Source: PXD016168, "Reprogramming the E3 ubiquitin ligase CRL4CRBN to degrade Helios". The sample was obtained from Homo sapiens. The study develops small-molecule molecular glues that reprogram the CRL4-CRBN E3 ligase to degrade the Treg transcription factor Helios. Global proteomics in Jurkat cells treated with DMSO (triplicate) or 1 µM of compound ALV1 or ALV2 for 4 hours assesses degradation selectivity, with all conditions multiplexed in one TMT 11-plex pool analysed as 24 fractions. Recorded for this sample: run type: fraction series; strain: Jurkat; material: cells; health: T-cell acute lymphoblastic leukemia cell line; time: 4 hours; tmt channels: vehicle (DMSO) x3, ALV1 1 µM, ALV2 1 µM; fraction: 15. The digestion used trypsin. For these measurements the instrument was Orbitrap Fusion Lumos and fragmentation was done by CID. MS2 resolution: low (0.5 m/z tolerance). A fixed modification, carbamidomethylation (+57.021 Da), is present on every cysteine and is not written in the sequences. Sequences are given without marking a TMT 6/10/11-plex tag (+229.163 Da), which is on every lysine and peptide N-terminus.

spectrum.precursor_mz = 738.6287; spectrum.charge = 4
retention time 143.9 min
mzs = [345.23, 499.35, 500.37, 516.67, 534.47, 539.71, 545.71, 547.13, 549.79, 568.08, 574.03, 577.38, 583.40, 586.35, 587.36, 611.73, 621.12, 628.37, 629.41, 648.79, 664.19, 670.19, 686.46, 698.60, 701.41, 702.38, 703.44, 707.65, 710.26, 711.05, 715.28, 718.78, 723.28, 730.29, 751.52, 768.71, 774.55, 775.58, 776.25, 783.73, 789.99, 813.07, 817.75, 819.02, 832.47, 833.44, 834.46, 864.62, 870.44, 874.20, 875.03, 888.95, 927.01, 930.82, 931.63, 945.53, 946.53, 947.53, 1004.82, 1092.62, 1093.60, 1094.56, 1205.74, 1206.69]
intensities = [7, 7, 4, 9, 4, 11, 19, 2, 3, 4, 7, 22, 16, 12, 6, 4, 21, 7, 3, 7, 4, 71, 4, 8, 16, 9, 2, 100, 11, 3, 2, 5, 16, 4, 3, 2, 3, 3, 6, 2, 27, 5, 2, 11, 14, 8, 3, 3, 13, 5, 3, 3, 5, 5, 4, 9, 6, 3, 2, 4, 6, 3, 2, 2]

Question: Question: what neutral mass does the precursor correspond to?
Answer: 2950.486 Da, obtained as 4 × (m/z − 1.00728).

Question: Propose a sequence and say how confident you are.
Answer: DPGEARPDITHQSLLM[Oxidation]LMDSPLNR 98%

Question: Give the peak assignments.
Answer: b1+ = 345.23, b12+++ = 516.67, b13+++ = 545.71, b14+++ = 583.40, y5+ = 586.35, y5+ iso1 = 587.36, b4+ = 628.37, b4+ iso1 = 629.41, y6+ = 701.41, b17+++ = 707.65, b11++ = 710.26, y7+ = 832.47, y7+ iso1 = 833.44, b14++ = 874.20, y8+ = 945.53, y8+ iso1 = 946.53, y9+ = 1092.62, y10+ = 1205.74

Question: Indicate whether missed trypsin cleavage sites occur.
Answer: Missed cleavages: none.

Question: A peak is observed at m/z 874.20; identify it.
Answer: That peak, m/z 874.20, is b14++: the first 14 residues (DPGEARPDITHQSL), charge 2+.

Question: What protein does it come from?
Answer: Ribosomal RNA small subunit methyltransferase NEP1 (EMG1, Q92979), residues 79 to 102.